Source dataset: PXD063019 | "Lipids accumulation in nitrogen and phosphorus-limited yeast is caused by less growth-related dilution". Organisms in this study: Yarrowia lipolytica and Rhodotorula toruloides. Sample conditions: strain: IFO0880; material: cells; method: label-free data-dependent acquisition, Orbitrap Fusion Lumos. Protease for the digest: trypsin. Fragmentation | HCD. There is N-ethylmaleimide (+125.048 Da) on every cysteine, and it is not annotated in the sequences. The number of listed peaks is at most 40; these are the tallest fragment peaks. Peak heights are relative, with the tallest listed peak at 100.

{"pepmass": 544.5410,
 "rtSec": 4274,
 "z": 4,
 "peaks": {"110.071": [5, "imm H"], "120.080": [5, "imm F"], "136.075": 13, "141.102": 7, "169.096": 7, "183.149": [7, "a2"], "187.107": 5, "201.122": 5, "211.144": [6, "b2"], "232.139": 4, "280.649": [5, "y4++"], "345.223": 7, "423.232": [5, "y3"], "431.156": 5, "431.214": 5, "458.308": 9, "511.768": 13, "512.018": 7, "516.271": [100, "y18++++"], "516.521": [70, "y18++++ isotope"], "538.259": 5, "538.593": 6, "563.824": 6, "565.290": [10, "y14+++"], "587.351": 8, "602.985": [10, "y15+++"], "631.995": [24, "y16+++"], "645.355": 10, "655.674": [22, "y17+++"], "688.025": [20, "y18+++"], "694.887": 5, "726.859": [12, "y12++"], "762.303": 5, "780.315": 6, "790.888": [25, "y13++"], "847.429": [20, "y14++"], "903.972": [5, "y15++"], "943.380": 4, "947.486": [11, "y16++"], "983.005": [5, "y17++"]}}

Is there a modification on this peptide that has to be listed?
No modification to report.

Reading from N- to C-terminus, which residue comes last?
That is arginine (R).

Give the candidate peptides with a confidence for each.
LPASLLQAQRDFFGAHTFR
Match probability: 0.99